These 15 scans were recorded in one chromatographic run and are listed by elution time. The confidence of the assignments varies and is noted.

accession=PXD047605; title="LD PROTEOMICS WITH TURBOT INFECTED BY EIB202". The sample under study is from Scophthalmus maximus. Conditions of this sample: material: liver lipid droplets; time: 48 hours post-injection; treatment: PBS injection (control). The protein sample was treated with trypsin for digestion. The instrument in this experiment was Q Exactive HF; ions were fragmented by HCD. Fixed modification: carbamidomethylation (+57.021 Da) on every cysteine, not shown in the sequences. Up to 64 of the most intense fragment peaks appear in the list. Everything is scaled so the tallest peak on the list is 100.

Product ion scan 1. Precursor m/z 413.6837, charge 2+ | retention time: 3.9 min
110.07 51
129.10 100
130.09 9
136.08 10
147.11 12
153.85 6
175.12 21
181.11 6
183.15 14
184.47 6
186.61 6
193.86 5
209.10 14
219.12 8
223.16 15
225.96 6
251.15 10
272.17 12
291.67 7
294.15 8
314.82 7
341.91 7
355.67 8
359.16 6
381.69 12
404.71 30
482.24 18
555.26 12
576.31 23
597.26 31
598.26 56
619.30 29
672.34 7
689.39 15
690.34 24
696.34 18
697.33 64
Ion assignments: -
Leading candidate: no reliable match

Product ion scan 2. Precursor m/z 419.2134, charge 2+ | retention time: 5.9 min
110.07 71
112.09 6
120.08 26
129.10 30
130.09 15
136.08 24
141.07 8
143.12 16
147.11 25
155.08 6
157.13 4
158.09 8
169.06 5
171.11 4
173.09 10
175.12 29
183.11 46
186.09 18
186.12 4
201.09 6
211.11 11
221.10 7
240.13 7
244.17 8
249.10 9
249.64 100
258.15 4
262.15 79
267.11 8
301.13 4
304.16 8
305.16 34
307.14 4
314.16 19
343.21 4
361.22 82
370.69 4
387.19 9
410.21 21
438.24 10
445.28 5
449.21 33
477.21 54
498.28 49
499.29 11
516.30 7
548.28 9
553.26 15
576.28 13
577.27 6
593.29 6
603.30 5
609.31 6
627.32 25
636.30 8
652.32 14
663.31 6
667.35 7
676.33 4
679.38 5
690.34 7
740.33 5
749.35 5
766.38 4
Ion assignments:
ion	m/z
y_1	175.12
y_2	262.15
y_3	361.22
y_4	498.28
y_4^2	249.64
y_5	627.32
y_5^2	314.16
b_2	211.11
b_4	477.21
b_5	576.28
b_6	663.31
y_1-NH3	158.09
y_3-H2O	343.21
y_5-H2O	609.31
y_5-H2O^2	305.16
a_2	183.11
a_4	449.21
a_5	548.28
prec-H2O^2	410.21
internal EH-H2O	249.10
internal EH	267.11
H immonium	110.07
R-NH3 immonium	112.09
Leading candidate: [Gln->pyro-Glu]-QVEHVSR (0.80)

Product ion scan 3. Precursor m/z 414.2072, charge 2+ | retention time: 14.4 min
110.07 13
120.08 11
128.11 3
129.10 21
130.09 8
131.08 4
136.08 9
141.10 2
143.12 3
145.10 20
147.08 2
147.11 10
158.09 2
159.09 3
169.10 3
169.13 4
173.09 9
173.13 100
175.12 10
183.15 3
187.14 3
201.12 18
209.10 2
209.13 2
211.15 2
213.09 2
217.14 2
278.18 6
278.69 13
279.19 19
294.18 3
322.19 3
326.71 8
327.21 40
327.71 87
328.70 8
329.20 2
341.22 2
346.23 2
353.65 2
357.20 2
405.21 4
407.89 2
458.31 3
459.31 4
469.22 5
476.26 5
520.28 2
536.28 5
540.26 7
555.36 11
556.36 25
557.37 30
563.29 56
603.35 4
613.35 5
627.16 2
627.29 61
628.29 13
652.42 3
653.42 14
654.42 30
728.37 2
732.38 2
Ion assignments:
ion	m/z
y_1	175.12
y_2	322.19
y_3	469.22
y_4	540.26
y_5	627.29
b_2	201.12
y_1-NH3	158.09
y_4-CH4SO	476.26
y_5-CH4SO	563.29
a_2	173.13
F immonium	120.08
Leading candidate: SLSAM[Oxidation]FR (0.80)

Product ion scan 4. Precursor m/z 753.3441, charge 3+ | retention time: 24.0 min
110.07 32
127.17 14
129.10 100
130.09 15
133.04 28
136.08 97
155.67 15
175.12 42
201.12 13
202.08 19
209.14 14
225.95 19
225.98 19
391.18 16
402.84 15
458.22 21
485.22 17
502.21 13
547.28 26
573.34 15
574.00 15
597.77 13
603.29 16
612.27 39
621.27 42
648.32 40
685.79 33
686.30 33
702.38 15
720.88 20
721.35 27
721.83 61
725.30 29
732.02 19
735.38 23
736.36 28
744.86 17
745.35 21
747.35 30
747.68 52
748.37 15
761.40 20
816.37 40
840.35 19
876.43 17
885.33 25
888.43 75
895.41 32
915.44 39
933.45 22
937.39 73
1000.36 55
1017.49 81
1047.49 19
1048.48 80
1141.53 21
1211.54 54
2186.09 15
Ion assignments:
ion	m/z
y_1	175.12
y_5	573.34
y_6	702.38
y_8	888.43
y_9	1017.49
b_7	885.33
b_8	1000.36
b_10^2	621.27
b_11^2	685.79
b_10-H2O^2	612.27
prec-H2O^3	747.35
prec-NH3^3	747.68
internal EEDK	502.21
b_11^2 M+1	686.30
Leading candidate: [Gln->pyro-Glu]-QREDDEEDKLEGEEGEVIR (0.85)
Precursor error: +5.4 ppm | Intensity explained: 30% | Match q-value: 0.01

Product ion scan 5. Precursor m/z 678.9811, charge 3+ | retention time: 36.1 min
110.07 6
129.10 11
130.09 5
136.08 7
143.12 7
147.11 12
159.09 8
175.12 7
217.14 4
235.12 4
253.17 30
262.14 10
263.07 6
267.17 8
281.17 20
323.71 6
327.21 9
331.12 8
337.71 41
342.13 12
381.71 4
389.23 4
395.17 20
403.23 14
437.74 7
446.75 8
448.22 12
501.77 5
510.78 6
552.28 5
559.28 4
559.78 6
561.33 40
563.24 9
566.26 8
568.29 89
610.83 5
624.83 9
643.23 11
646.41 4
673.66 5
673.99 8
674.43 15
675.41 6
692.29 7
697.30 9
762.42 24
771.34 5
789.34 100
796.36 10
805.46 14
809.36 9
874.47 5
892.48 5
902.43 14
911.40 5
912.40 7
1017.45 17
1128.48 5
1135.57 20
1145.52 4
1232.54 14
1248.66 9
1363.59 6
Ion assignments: -
Leading candidate: unassigned

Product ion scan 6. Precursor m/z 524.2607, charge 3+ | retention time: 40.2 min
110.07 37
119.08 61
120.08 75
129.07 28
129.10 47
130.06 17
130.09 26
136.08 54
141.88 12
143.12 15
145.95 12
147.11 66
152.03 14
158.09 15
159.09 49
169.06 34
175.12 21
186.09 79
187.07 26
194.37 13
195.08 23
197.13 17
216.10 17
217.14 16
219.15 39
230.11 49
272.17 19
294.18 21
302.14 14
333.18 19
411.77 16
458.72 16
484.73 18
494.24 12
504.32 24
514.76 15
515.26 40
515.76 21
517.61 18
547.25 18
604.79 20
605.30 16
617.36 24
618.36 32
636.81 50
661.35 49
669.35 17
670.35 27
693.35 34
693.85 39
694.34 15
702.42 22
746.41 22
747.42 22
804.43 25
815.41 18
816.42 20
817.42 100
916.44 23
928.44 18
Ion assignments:
ion	m/z
y_1	147.11
y_3	333.18
y_7	916.44
y_7^2	458.72
y_8^2	515.26
y_11^2	636.81
y_12^2	693.35
b_2	186.09
y_1-H2O	129.10
y_1-NH3	130.09
y_12-CH4SO^2	661.35
b_2-NH3	169.06
a_2	158.09
H immonium	110.07
W immonium	159.09
y_12^2 M+1	693.85
Leading candidate: GQLGADLHM[Oxidation]WIGEK (0.90)
Precursor error: -0.4 ppm | Intensity explained: 36% | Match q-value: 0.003

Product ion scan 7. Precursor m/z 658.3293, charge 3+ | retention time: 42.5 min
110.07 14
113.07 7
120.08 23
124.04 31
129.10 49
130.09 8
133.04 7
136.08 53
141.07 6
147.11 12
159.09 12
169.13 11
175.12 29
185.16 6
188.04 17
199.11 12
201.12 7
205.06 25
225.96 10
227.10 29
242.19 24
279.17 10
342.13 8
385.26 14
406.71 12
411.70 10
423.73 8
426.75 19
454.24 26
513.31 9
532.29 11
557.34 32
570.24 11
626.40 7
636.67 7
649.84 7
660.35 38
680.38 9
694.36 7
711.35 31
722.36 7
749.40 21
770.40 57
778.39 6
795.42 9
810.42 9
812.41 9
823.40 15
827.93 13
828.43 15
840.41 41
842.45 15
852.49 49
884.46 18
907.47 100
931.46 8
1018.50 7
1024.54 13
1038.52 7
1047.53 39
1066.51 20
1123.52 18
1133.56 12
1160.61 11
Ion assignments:
ion	m/z
y_1	175.12
y_5	711.35
y_6	810.42
y_7	907.47
y_7^2	454.24
y_9	1133.56
b_6	680.38
b_7	840.41
b_9	1066.51
y_8-H2O	1018.50
b_7-H2O^2	411.70
a_7	812.41
C(cam) immonium	133.04
Y immonium	136.08
Leading candidate: LPRPESCPEPVYELMR (0.90)
Precursor error: +5.8 ppm | Intensity explained: 31% | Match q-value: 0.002

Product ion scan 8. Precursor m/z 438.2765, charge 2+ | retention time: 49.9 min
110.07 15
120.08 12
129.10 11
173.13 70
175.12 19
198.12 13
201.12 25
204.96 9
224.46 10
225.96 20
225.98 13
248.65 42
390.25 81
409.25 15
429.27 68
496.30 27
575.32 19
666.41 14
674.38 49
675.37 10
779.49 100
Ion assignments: -
Leading candidate: unassigned

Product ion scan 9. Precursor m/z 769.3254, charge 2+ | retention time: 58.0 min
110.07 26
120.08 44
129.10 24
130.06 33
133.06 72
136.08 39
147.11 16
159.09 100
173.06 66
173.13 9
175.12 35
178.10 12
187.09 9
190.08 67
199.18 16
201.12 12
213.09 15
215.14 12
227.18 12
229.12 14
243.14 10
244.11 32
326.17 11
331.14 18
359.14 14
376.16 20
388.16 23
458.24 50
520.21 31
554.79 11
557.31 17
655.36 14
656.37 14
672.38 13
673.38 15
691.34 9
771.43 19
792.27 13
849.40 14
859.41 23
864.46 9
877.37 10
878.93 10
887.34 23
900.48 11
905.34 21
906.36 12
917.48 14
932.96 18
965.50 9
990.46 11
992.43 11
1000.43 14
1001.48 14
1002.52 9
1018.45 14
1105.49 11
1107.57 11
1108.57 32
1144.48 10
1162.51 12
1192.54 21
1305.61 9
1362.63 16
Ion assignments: -
Leading candidate: no peptide assigned

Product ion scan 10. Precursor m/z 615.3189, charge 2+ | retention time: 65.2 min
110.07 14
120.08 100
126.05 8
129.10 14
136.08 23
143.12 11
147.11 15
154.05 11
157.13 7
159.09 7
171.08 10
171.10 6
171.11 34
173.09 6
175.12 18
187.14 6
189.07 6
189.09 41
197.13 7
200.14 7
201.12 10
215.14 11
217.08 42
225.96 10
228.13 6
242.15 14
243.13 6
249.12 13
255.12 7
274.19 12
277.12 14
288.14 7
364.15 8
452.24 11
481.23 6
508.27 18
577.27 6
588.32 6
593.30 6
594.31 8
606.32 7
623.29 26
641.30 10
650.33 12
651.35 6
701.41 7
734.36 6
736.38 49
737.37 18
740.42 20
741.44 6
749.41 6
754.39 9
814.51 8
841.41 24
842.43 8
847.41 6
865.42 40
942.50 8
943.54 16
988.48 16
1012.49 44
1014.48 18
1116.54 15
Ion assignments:
ion	m/z
y_1	175.12
y_4	588.32
y_5	701.41
y_9	1116.54
b_2	171.11
a_2	143.12
prec-H2O^2	606.32
Leading candidate: LGDNELQERR (0.45)
Likely co-fragmented peptide: SEFELDFWR, 2+, precursor 614.79. Ions: b_2 217.08, b_3 364.15, y_3 508.27, y_4 623.29, y_5 736.38, y_6 865.42, y_7 1012.49

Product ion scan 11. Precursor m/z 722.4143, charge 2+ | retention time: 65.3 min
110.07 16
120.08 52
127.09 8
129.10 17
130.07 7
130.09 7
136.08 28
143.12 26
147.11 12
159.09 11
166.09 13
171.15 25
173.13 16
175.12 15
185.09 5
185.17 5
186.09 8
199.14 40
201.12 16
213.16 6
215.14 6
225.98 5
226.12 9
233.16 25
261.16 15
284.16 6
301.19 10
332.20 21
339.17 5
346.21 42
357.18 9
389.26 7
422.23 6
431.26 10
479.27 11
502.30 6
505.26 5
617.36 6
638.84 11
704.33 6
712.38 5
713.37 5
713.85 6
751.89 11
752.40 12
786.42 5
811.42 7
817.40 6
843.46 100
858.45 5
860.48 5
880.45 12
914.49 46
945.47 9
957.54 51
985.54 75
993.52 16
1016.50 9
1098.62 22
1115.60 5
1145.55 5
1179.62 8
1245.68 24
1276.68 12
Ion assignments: -
Leading candidate: no peptide assigned

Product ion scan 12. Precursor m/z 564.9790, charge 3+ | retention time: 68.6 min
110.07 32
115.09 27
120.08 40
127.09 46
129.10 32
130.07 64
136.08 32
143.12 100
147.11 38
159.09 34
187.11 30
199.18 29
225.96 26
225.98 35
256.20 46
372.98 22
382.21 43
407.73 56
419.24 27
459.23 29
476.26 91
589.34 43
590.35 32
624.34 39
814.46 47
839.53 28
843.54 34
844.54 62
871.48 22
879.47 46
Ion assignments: -
Leading candidate: unknown

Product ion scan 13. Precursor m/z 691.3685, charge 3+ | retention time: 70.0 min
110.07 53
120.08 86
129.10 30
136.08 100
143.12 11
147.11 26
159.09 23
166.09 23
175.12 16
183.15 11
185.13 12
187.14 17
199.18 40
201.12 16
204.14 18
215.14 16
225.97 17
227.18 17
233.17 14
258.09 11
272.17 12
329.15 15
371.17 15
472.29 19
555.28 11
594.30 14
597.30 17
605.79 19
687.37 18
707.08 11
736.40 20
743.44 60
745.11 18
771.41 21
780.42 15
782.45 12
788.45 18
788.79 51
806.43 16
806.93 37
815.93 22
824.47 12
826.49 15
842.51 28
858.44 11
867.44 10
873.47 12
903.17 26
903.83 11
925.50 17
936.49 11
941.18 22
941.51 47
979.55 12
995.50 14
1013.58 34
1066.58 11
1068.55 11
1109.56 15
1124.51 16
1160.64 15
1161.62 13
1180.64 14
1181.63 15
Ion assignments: -
Leading candidate: no reliable match

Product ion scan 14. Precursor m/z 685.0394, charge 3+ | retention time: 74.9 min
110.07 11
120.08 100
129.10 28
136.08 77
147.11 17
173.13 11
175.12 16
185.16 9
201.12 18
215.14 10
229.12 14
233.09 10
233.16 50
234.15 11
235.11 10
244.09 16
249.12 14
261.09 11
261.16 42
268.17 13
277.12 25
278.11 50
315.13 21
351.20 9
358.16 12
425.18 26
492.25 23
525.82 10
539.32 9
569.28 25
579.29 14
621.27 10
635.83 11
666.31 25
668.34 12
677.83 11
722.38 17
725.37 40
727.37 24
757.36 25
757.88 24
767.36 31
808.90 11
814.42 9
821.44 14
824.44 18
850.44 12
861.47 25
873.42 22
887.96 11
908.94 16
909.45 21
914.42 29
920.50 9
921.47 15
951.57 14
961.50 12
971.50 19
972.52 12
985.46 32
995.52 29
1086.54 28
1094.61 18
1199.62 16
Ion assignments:
ion	m/z
y_1	147.11
y_4	492.25
y_5	579.29
y_6	666.31
y_7	767.36
y_8	914.42
y_9	985.46
b_2	261.16
y_1-H2O	129.10
y_9-CH4SO	921.47
y_18-H2O^2	887.96
y_19-H2O^2	961.50
b_10-H2O	951.57
a_2	233.16
internal APV	268.17
internal PVATVA	539.32
F immonium	120.08
Leading candidate: LFVGLAPVATVAFTSSPM[Oxidation]TK (0.90)
Precursor error: -0.1 ppm | Intensity explained: 35% | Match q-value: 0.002
Likely co-fragmented peptide: YNFINEALDFVGVHQER, 3+, precursor 684.34. Ions: y_1 175.12, b_2 278.11, b_3 425.18, y_4 569.28, y_6 725.37, y_7 824.44, y_8 971.50, y_9 1086.54, y_10 1199.62

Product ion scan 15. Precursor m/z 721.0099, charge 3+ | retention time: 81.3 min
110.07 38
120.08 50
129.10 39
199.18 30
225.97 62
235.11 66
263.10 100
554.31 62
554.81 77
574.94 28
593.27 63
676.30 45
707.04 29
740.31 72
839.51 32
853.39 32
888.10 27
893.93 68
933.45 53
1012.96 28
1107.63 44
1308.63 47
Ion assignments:
ion	m/z
y_5	593.27
y_6	740.31
b_2	263.10
b_7	853.39
b_11	1308.63
a_2	235.11
H immonium	110.07
F immonium	120.08
Leading candidate: DFLPGHWILDNIM[Oxidation]SAMER (0.85)
Precursor error: -2.5 ppm | Intensity explained: 43% | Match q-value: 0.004